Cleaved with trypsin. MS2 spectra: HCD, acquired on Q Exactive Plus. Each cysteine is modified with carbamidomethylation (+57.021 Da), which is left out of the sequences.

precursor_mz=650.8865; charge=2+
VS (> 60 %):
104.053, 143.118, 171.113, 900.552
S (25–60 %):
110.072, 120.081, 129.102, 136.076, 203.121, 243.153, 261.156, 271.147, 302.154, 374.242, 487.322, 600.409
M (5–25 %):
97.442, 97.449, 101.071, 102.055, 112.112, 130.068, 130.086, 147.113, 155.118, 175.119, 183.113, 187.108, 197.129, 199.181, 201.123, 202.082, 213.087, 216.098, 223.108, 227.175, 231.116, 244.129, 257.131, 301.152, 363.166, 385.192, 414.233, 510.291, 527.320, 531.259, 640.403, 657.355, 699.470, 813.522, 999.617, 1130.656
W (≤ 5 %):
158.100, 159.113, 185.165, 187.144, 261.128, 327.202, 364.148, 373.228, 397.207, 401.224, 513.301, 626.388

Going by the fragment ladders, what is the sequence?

The neutral mass is 1299.758 Da for the 2+ precursor at m/z 650.8865.

For the y series, read from the C-terminus and start from water plus a proton (19.018):
y1 147.113: +128.095 = K
y2 261.156: +114.043 = N
y3 374.242: +113.086 = L/I
y4 487.322: +113.080 = L/I
y5 600.409: +113.087 = L/I
y6 699.470: +99.061 = V
y7 813.522: +114.052 = N
y8 900.552: +87.030 = S
y9 999.617: +99.065 = V
y10 1130.656: +131.039 = M
From the end of the y ladder to the whole peptide (MH+): 170.11 = perhaps A + V, or G + L/I (order unknown)

The b ladder begins at 1.007 (a proton) and is read from the N-terminus:
b2 171.113: +170.106 = perhaps A + V, or G + L/I (order unknown)
b3 302.154: +131.041 = M
b4 401.224: +99.070 = V

Reading, N- to C-terminus: {170.106}MVSNVLLLNK (unresolved stretches are given as masses). Mass does not tell L from I, so L stands for either.

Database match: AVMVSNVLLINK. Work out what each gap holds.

The gap of 170.106 is AV, calculated 170.106.
Whole peptide: calculated 1299.758 Da, measured 1299.758.

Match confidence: almost certain
Fragment assignments:
ion	m/z
imm. M	104.053
y1-H2O	129.102
y1-NH3	130.086
a2	143.118
y1	147.113
int(VS-CO)	159.113
b2	171.113
int(VS)	187.108
int(LL-CO)	199.181
int(SN)	202.082
int(VM-CO)	203.121
int(LL)	227.175
int(VM)	231.116
y2-NH3	244.129
y2	261.156
int(VSN)	301.152
b3	302.154
int(NVL)	327.202
a4	373.228
y3	374.242
b4	401.224
int(SNVL)	414.233
y4	487.322
y5	600.409
y6	699.470
y7	813.522
y8	900.552
y9	999.617
y10	1130.656